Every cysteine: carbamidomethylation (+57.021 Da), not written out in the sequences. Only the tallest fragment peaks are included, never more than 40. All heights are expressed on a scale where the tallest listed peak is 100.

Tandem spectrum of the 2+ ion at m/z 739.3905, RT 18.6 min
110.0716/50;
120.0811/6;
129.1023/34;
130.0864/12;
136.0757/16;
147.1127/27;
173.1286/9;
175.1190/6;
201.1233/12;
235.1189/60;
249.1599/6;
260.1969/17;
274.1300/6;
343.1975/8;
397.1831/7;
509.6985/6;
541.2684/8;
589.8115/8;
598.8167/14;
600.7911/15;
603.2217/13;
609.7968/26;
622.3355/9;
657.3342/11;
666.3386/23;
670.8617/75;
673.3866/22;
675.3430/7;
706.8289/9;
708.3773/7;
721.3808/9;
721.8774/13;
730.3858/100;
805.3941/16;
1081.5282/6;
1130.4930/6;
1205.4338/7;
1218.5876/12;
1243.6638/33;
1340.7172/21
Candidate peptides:
#1 HPGELRN(deam)GQVEIK, probability 90%
Molecular formula: C63H104N20O21
Precursor mass error: -1.4 ppm
Matched intensity: 76%
From protein: C4b-binding protein alpha chain (C4BPA, P04003)
Location: 115-127
Protein's organism: Homo sapiens
Measured neutral mass: 1476.766 Da
Order not shown by the fragments: G3-N7, G8-E11
Identified fragments:
110.07  immonium H
129.10  y(1)-H2O
130.09  y(1)-NH3
147.11  y(1)
235.12  b(2)
260.20  y(2)
274.13  b(3)-H2O
600.79  b(11)-H2O++
609.80  b(11)++
622.34  y(11)++
657.33  b(12)-H2O++
666.34  b(12)++
670.86  y(12)++
673.39  y(6)
730.39  prec-H2O++
805.39  b(7)
1218.59  b(11)
1243.66  y(11)
1340.72  y(12)

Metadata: Species sampled: Homo sapiens. The sample: material: blood plasma; clinical group: obesity; extract: undepleted plasma digest. The protease here was trypsin. Fragmentation by HCD.